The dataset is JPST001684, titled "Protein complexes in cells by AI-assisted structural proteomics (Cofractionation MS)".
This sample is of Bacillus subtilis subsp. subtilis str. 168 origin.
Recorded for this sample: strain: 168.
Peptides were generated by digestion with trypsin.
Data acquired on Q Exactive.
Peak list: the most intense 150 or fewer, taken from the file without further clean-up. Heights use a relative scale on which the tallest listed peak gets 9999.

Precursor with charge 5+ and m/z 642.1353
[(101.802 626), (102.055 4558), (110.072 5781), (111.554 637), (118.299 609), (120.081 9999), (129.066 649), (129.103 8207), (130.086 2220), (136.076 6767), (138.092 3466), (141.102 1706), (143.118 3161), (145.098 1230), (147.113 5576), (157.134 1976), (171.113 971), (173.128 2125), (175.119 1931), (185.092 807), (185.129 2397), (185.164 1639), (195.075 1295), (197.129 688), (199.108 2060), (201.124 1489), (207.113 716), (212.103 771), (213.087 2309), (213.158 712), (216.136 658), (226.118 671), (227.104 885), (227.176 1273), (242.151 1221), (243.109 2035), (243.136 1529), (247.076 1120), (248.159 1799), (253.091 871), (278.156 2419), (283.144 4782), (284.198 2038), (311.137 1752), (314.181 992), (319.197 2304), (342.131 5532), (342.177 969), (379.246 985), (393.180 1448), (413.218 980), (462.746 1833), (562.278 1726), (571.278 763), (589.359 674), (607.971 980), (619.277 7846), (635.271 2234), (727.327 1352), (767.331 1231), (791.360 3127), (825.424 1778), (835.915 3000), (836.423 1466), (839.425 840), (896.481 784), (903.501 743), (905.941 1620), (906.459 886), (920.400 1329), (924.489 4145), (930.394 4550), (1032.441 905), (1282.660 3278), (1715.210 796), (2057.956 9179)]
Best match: KHLPDSFVIAGNVGTPEAVRELENAGADATK
Reliability: 90%
Monoisotopic mass: 3205.6368 Da | Intensity explained: 38% | Organism: Bacillus subtilis | Stretches of unproven order: K1-L3, P4-F7, I9-T15, P16-A25, G26-D28
Peak labels:
imm. E	102.06
imm. H	110.07
imm. F	120.08
y1-18	129.10
y1-17	130.09
y1	147.11
int. IAG	242.15
int. AGN	243.11
y2	248.16
int. VIA	284.20
y3	319.20
int. AGNV	342.18
b3	379.25
b7^2+	413.22
b8^2+	462.75
y6	562.28
b7	825.42
y16^2+	835.92
y16^2+ M+1	836.42
y18-18^2+	905.94
y18-17^2+	906.46
b8	924.49